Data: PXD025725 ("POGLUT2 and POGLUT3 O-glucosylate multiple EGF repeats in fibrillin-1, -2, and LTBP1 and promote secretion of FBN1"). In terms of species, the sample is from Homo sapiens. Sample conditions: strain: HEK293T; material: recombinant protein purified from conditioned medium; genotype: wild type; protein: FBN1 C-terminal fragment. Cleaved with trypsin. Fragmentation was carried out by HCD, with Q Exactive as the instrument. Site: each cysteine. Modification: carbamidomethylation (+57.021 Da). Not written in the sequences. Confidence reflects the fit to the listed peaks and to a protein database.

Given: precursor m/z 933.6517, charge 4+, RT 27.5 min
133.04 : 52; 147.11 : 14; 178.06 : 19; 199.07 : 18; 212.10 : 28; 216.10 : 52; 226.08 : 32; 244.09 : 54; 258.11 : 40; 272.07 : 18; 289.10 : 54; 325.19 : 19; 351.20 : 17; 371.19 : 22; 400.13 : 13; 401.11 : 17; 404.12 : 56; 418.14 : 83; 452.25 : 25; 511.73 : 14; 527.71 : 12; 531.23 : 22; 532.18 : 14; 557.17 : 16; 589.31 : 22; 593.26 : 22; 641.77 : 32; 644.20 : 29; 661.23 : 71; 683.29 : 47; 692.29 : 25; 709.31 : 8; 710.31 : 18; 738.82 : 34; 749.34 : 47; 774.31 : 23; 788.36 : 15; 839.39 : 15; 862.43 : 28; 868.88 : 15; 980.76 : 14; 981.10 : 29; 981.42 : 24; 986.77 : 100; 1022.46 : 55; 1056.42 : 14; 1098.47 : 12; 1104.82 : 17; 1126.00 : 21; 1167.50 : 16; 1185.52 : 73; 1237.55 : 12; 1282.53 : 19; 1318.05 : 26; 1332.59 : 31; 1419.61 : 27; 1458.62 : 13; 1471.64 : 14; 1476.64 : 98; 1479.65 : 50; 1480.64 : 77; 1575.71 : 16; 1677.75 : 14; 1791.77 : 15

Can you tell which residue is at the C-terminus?
Lysine [K].

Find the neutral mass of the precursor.
A neutral mass of 3730.578 Da follows from (m/z − 1.00728) × 4.

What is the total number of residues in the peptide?
Peptide length = 31 residues.

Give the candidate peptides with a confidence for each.
NECQEIPNICSHGQCIDTVGSFYCLCHTGFK - 0.99

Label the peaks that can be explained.
133.04,imm C(cam)
147.11,y1
212.10,int. PN
216.10,a2
226.08,b2-H2O
244.09,b2
258.11,int. QE
289.10,int. CQ
325.19,int. IPN
351.20,y3
371.19,int. QEI
400.13,int. ECQ-H2O
404.12,b3
418.14,int. ECQ
452.25,y4
511.73,y8²⁺
531.23,int. CQEI
532.18,b4
589.31,y5
593.26,y9²⁺
644.20,b5-NH3
661.23,b5
709.31,int. PNICSH
710.31,y11²⁺
738.82,y12²⁺
749.34,y6
774.31,b6
788.36,y13²⁺
862.43,y7
986.77,y25³⁺
1022.46,y8
1098.47,b9
1167.50,y9-H2O
1185.52,y9
1237.55,y21²⁺
1332.59,y10
1419.61,y11
1458.62,y12-H2O
1476.64,y12
1479.65,y25²⁺
1575.71,y13
1791.77,y15

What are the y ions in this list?
y1, y3, y4, y5, y6, y7, y8, y9, y10, y11, y12, y13, y15, y21 and y25.

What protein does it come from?
Fibrillin-1 (FBN1, P35555), residues 1851 to 1881.